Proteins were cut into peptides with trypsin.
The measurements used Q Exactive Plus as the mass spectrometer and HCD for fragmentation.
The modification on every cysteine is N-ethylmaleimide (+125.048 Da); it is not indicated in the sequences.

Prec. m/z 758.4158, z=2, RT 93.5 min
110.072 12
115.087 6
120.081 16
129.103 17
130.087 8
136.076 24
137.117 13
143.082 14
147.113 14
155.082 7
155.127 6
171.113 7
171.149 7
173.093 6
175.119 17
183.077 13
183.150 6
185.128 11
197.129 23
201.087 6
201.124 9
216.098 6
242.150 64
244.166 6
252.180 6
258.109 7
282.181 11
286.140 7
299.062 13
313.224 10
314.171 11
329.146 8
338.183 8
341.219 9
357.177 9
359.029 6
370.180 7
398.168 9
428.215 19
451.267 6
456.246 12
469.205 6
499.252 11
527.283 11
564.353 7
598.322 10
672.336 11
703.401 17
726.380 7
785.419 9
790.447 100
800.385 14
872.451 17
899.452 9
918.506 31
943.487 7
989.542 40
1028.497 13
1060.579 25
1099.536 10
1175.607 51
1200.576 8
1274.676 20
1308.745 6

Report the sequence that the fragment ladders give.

The precursor, m/z 758.4158 with charge state 2+, has neutral mass 1514.817 Da.

y ladder from the C-terminus, baseline water + proton = 19.018:
y1 175.119: +156.101 = R
y2 338.183: +163.064 = Y
y3 451.267: +113.084 = L/I
y4 564.353: +113.086 = L/I
y6 790.447: +226.094 = a mass that would fit E + P
y7 918.506: +128.059 = Q
y8 989.542: +71.036 = A
y9 1060.579: +71.037 = A
y10 1175.607: +115.028 = D
y11 1274.676: +99.069 = V
From the end of the y ladder to the whole peptide (MH+): 241.15 = a mass that would fit L/I + Q

In the b series, reading runs from the N-terminus and begins at a proton (1.007):
b2 143.082: +142.075 = tentatively A + A
b3 242.150: +99.068 = V
b4 341.219: +99.069 = V
b5 456.246: +115.027 = D
b6 527.283: +71.037 = A
b7 598.322: +71.039 = A
b8 726.380: +128.058 = Q

Reading, N- to C-terminus: [gap 142.075]VVDAAQ[gap 226.094]LLYR (unresolved stretches are given as masses). L = Leu or Ile.

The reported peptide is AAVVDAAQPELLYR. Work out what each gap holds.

AA accounts for the 142.075 gap (calc. 142.074).
PE accounts for the 226.094 gap (calc. 226.095).
Its calculated mass is 1514.809 Da, and the precursor gives 1514.817.

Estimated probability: 99%
Annotated peaks: 115.087 a2, 136.076 immonium Y, 143.082 b2, 171.113 int. AV, 175.119 y1, 242.150 b3, 258.109 int. DAA, 286.140 int. VDA, 313.224 a4, 314.171 int. VVD, 338.183 y2, 341.219 b4, 357.177 int. VDAA, 451.267 y3, 456.246 b5, 527.283 b6, 564.353 y4, 598.322 b7, 726.380 b8, 790.447 y6, 918.506 y7, 989.542 y8, 1060.579 y9, 1175.607 y10, 1274.676 y11